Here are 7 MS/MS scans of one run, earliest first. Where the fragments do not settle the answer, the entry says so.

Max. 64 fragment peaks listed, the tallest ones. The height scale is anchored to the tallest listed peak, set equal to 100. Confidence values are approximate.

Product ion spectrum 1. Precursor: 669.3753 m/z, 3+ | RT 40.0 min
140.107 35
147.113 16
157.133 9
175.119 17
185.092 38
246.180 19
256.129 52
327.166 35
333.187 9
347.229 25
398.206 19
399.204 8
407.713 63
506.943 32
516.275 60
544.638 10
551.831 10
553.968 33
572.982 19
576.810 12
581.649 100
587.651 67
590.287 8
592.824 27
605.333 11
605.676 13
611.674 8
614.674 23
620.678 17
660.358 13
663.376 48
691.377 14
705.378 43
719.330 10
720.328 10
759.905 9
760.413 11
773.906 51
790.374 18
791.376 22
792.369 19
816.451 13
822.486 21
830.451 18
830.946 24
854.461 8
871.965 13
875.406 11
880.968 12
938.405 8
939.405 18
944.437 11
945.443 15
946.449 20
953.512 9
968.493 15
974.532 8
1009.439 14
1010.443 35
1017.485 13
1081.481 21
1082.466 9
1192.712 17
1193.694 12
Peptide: RAVSREDSVK(+56.03)PGAHLTVK
Est. probability: 40%
Observed mass: 2005.104 Da
Peak annotations:
140.107 35 none
147.113 16 y(1)
157.133 9 none
175.119 17 none
185.092 38 none
246.180 19 y(2)
256.129 52 none
327.166 35 none
333.187 9 none
347.229 25 y(3)
398.206 19 none
399.204 8 b(7)-NH3++
407.713 63 b(7)++
506.943 32 none
516.275 60 none
544.638 10 none
551.831 10 none
553.968 33 none
572.982 19 none
576.810 12 none
581.649 100 none
587.651 67 none
590.287 8 none
592.824 27 b(10)++
605.333 11 none
605.676 13 none
611.674 8 none
614.674 23 none
620.678 17 none
660.358 13 none
663.376 48 prec-H2O+++
691.377 14 none
705.378 43 b(13)++
719.330 10 none
720.328 10 none
759.905 9 none
760.413 11 none
773.906 51 b(14)++
790.374 18 none
791.376 22 none
792.369 19 none
816.451 13 none
822.486 21 y(8)
830.451 18 b(15)++
830.946 24 b(15)++ 13C
854.461 8 none
871.965 13 b(16)-H2O++
875.406 11 none
880.968 12 b(16)++
938.405 8 none
939.405 18 none
944.437 11 none
945.443 15 none
946.449 20 none
953.512 9 none
968.493 15 none
974.532 8 none
1009.439 14 none
1010.443 35 none
1017.485 13 none
1081.481 21 none
1082.466 9 none
1192.712 17 y(11)
1193.694 12 none

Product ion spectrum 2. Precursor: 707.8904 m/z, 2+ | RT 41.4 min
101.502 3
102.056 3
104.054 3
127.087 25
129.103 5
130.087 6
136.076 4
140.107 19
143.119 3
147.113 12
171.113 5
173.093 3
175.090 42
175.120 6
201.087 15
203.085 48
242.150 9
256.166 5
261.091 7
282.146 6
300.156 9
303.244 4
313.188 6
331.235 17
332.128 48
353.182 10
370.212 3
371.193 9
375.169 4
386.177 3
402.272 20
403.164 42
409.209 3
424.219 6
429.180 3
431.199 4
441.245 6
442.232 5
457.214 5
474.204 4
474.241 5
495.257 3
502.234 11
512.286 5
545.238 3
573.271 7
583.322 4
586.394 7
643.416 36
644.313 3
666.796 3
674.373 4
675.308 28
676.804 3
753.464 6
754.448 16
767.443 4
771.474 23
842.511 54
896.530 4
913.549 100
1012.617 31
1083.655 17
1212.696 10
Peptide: AMEAVAAQGK(+56.03)AK(+56.03)K
Est. probability: 90%
Intensity explained: 80%
Taxon: Homo sapiens
Observed mass: 1413.766 Da
Peak annotations:
101.502 3 none
102.056 3 immonium E
104.054 3 immonium M
127.087 25 none
129.103 5 y(1)-H2O
130.087 6 y(1)-NH3
136.076 4 none
140.107 19 none
143.119 3 internal AV-CO
147.113 12 y(1)
171.113 5 internal AV
173.093 3 internal EA-CO
175.090 42 a(2)
175.120 6 none
201.087 15 internal EA
203.085 48 b(2)
242.150 9 internal GK(+56.03)
256.166 5 internal K(+56.03)A
261.091 7 internal ME
282.146 6 internal EAV-H2O
300.156 9 internal EAV
303.244 4 none
313.188 6 internal GK(+56.03)A
331.235 17 y(2)
332.128 48 b(3)
353.182 10 none
370.212 3 internal QGK(+56.03)
371.193 9 internal EAVA
375.169 4 a(4)
386.177 3 none
402.272 20 y(3)
403.164 42 b(4)
409.209 3 none
424.219 6 none
429.180 3 none
431.199 4 internal MEAV
441.245 6 internal AQGK(+56.03)
442.232 5 none
457.214 5 none
474.204 4 none
474.241 5 a(5)
495.257 3 none
502.234 11 b(5)
512.286 5 none
545.238 3 none
573.271 7 b(6)
583.322 4 none
586.394 7 y(4)
643.416 36 y(5)
644.313 3 b(7)
666.796 3 none
674.373 4 none
675.308 28 none
676.804 3 none
753.464 6 none
754.448 16 y(6)-NH3
767.443 4 none
771.474 23 y(6)
842.511 54 y(7)
896.530 4 y(8)-NH3
913.549 100 y(8)
1012.617 31 y(9)
1083.655 17 y(10)
1212.696 10 y(11)

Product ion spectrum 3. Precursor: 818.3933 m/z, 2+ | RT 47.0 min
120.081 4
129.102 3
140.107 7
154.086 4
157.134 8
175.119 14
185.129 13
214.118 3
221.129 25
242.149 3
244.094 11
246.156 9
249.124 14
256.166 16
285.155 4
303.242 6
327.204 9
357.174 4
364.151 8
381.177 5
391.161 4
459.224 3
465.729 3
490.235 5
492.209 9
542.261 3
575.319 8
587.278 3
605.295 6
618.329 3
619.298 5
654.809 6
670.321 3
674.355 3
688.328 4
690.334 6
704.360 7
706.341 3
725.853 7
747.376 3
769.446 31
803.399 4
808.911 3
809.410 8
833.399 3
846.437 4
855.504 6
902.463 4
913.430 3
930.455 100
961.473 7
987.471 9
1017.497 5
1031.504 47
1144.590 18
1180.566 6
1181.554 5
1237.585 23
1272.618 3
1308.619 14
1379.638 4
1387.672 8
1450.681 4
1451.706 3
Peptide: TFDQLTPEESK(+56.03)ER
Est. probability: 90%
Intensity explained: 53%
Taxon: Homo sapiens
Observed mass: 1634.772 Da
Peak annotations:
120.081 4 immonium F
129.102 3 none
140.107 7 none
154.086 4 none
157.134 8 none
175.119 14 y(1)
185.129 13 none
214.118 3 none
221.129 25 a(2)
242.149 3 internal QL
244.094 11 internal DQ
246.156 9 none
249.124 14 b(2)
256.166 16 none
285.155 4 none
303.242 6 none
327.204 9 none
357.174 4 none
364.151 8 b(3)
381.177 5 none
391.161 4 internal FDQ
459.224 3 none
465.729 3 y(7)++
490.235 5 none
492.209 9 b(4)
542.261 3 none
575.319 8 y(4)
587.278 3 b(5)-H2O
605.295 6 b(5)
618.329 3 none
619.298 5 none
654.809 6 none
670.321 3 none
674.355 3 none
688.328 4 b(6)-H2O
690.334 6 none
704.360 7 y(5)
706.341 3 b(6)
725.853 7 none
747.376 3 none
769.446 31 none
803.399 4 b(7)
808.911 3 none
809.410 8 none
833.399 3 y(6)
846.437 4 none
855.504 6 none
902.463 4 none
913.430 3 y(7)-NH3
930.455 100 y(7)
961.473 7 none
987.471 9 none
1017.497 5 none
1031.504 47 y(8)
1144.590 18 y(9)
1180.566 6 none
1181.554 5 none
1237.585 23 none
1272.618 3 none
1308.619 14 none
1379.638 4 none
1387.672 8 y(11)
1450.681 4 none
1451.706 3 none

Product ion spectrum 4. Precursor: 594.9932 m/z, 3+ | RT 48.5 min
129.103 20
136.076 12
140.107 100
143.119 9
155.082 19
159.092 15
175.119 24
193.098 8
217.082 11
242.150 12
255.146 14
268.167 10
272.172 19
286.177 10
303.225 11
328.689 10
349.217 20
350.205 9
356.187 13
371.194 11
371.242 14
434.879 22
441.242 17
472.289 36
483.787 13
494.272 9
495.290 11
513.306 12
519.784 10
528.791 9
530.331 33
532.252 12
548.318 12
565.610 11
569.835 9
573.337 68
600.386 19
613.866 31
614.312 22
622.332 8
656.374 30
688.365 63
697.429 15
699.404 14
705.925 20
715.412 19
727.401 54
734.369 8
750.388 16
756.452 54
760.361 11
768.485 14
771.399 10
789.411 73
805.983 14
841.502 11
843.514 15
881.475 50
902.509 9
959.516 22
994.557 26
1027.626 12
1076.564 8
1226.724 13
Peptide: K(+56.03)GEKDIPGLTDTTVPR
Est. probability: 80%
Close rivals: KGEK(+56.03)DIPGLTDTTVPR, probability 10%
These differ only in where the modification sits.
Taxon: Homo sapiens
Observed mass: 1781.958 Da
Peak annotations, assuming the first:
129.103 20 none
136.076 12 none
140.107 100 none
143.119 9 none
155.082 19 internal PG
159.092 15 none
175.119 24 y(1)
193.098 8 none
217.082 11 internal TD
242.150 12 b(2)
255.146 14 y(2)-NH3
268.167 10 internal IPG
272.172 19 y(2)
286.177 10 none
303.225 11 none
328.689 10 none
349.217 20 none
350.205 9 none
356.187 13 none
371.194 11 b(3)
371.242 14 y(3)
434.879 22 none
441.242 17 b(8)++
472.289 36 y(4)
483.787 13 none
494.272 9 none
495.290 11 none
513.306 12 none
519.784 10 y(10)-H2O++
528.791 9 y(10)++
530.331 33 none
532.252 12 none
548.318 12 none
565.610 11 none
569.835 9 none
573.337 68 y(5)
600.386 19 none
613.866 31 none
614.312 22 b(5)
622.332 8 none
656.374 30 none
688.365 63 y(6)
697.429 15 none
699.404 14 a(6)
705.925 20 none
715.412 19 none
727.401 54 b(6)
734.369 8 none
750.388 16 none
756.452 54 none
760.361 11 none
768.485 14 none
771.399 10 none
789.411 73 y(7)
805.983 14 none
841.502 11 none
843.514 15 none
881.475 50 b(8)
902.509 9 none
959.516 22 y(9)
994.557 26 b(9)
1027.626 12 none
1076.564 8 none
1226.724 13 none

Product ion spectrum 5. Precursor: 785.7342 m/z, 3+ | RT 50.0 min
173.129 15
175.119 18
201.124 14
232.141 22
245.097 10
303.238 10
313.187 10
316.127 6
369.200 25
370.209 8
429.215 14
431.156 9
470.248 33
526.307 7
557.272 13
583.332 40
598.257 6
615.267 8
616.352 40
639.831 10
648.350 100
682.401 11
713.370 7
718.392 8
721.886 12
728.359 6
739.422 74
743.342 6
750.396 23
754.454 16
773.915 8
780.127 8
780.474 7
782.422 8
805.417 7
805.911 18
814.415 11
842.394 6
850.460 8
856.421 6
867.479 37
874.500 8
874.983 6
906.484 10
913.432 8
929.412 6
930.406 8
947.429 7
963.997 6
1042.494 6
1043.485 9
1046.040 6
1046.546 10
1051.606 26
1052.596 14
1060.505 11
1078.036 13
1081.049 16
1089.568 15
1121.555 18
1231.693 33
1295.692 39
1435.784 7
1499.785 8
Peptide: ISGGNDK(+56.03)QGFPM(+15.99)K(+56.03)QGVLTHGR
Est. probability: 90%
Intensity explained: 83%
Taxon: Homo sapiens
Observed mass: 2354.181 Da
Peak annotations:
173.129 15 a(2)
175.119 18 y(1)
201.124 14 b(2)
232.141 22 y(2)
245.097 10 internal PM(+15.99)
303.238 10 none
313.187 10 internal K(+56.03)Q
316.127 6 internal SGGN
369.200 25 y(3)
370.209 8 internal K(+56.03)QG
429.215 14 b(5)
431.156 9 none
470.248 33 y(4)
526.307 7 y(9)++
557.272 13 internal PM(+15.99)K(+56.03)Q
583.332 40 y(5)
598.257 6 none
615.267 8 none
616.352 40 y(11)-CH4SO++
639.831 10 y(11)-NH3++
648.350 100 y(11)++
682.401 11 y(6)
713.370 7 y(12)-NH3++
718.392 8 y(13)-CH4SO++
721.886 12 y(12)++
728.359 6 b(7)
739.422 74 y(7)
743.342 6 none
750.396 23 y(13)++
754.454 16 none
773.915 8 none
780.127 8 none
780.474 7 none
782.422 8 y(14)-CH4SO++
805.417 7 y(14)-H2O++
805.911 18 y(14)-NH3++
814.415 11 y(14)++
842.394 6 none
850.460 8 y(8)-NH3
856.421 6 b(8)
867.479 37 y(8)
874.500 8 none
874.983 6 none
906.484 10 y(15)++
913.432 8 b(9)
929.412 6 none
930.406 8 none
947.429 7 none
963.997 6 y(16)++
1042.494 6 b(10)-H2O
1043.485 9 b(10)-NH3
1046.040 6 y(19)-CH4SO++
1046.546 10 y(19)-CH4SO++ 13C
1051.606 26 y(9)
1052.596 14 none
1060.505 11 b(10)
1078.036 13 y(19)++
1081.049 16 none
1089.568 15 none
1121.555 18 y(20)++
1231.693 33 y(11)-CH4SO
1295.692 39 y(11)
1435.784 7 y(13)-CH4SO
1499.785 8 y(13)

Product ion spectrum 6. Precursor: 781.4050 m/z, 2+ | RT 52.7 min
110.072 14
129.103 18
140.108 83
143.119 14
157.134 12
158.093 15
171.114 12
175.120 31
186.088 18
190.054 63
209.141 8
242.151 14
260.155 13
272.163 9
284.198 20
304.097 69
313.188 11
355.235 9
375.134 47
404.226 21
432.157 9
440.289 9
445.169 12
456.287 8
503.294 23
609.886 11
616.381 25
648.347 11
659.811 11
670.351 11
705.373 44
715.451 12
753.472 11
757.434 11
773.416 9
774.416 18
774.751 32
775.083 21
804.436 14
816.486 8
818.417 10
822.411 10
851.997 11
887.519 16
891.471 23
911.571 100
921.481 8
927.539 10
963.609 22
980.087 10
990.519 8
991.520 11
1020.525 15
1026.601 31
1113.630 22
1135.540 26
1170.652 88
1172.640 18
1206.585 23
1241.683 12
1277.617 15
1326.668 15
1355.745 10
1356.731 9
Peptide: GILAADESVGSMAK(+56.03)R selected as M+1
Est. probability: 90%
Intensity explained: 21%
Taxon: Homo sapiens
Observed mass: 1560.795 Da (M+1 peak)
Peak annotations:
110.072 14 none
129.103 18 none
140.108 83 none
143.119 14 a(2)
157.134 12 none
158.093 15 y(1)-NH3
171.114 12 b(2)
175.120 31 y(1)
186.088 18 none
190.054 63 none
209.141 8 none
242.151 14 none
260.155 13 none
272.163 9 none
284.198 20 b(3)
304.097 69 none
313.188 11 none
355.235 9 b(4)
375.134 47 none
404.226 21 none
432.157 9 none
440.289 9 none
445.169 12 none
456.287 8 none
503.294 23 none
609.886 11 none
616.381 25 none
648.347 11 y(5)
659.811 11 none
670.351 11 b(7)
705.373 44 y(6)
715.451 12 none
753.472 11 none
757.434 11 none
773.416 9 none
774.416 18 none
774.751 32 none
775.083 21 none
804.436 14 y(7)
816.486 8 none
818.417 10 none
822.411 10 none
851.997 11 none
887.519 16 none
891.471 23 y(8)
911.571 100 none
921.481 8 none
927.539 10 none
963.609 22 none
980.087 10 none
990.519 8 none
991.520 11 none
1020.525 15 y(9)
1026.601 31 none
1113.630 22 none
1135.540 26 y(10)
1170.652 88 none
1172.640 18 none
1206.585 23 y(11)
1241.683 12 none
1277.617 15 y(12)
1326.668 15 none
1355.745 10 none
1356.731 9 none

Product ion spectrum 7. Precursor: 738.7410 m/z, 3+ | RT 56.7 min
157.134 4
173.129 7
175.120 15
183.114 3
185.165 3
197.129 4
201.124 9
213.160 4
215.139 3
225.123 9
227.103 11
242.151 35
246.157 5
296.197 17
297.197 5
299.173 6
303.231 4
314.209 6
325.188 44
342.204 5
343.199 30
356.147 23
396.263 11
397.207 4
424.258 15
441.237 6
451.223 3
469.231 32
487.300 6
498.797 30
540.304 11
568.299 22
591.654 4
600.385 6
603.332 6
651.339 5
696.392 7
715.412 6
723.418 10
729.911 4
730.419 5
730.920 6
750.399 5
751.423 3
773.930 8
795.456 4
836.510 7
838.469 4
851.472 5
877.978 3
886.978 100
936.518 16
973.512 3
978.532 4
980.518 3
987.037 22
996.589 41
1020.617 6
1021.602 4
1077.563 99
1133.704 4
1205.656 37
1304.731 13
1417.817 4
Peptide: GK(+56.03)TVPEELVKPEELSK(+56.03)YR
Est. probability: 90%
Intensity explained: 72%
Taxon: Homo sapiens
Observed mass: 2213.201 Da
Peak annotations:
157.134 4 none
173.129 7 internal TV-CO
175.120 15 y(1)
183.114 3 internal TV-H2O
185.165 3 internal LV-CO
197.129 4 internal VP
201.124 9 internal TV
213.160 4 internal LV
215.139 3 none
225.123 9 b(2)-NH3
227.103 11 internal PE
242.151 35 b(2)
246.157 5 none
296.197 17 none
297.197 5 none
299.173 6 none
303.231 4 none
314.209 6 none
325.188 44 b(3)-H2O
342.204 5 internal ELV
343.199 30 b(3)
356.147 23 internal PEE
396.263 11 none
397.207 4 none
424.258 15 b(4)-H2O
441.237 6 none
451.223 3 none
469.231 32 internal PEEL
487.300 6 none
498.797 30 none
540.304 11 none
568.299 22 internal PEELV
591.654 4 none
600.385 6 none
603.332 6 y(9)++
651.339 5 b(6)-NH3
696.392 7 internal PEELVK
715.412 6 none
723.418 10 none
729.911 4 none
730.419 5 none
730.920 6 none
750.399 5 none
751.423 3 none
773.930 8 y(12)++
795.456 4 none
836.510 7 none
838.469 4 none
851.472 5 y(6)
877.978 3 y(14)-H2O++
886.978 100 y(14)++
936.518 16 y(15)++
973.512 3 none
978.532 4 y(16)-NH3++
980.518 3 y(7)
987.037 22 y(16)++
996.589 41 none
1020.617 6 none
1021.602 4 none
1077.563 99 y(8)
1133.704 4 none
1205.656 37 y(9)
1304.731 13 y(10)
1417.817 4 y(11)

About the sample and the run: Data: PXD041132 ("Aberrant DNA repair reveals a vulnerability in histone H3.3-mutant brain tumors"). The biological material was derived from Homo sapiens. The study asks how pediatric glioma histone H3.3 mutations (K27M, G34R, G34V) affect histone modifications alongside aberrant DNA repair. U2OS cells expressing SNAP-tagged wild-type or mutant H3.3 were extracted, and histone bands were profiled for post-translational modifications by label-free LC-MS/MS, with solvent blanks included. Sample details: strain: U2OS; material: cells (histone gel bands from total extract). Enzyme used for proteolysis: trypsin. Mass spectrometer: Q Exactive HF. Fragmentation method: HCD.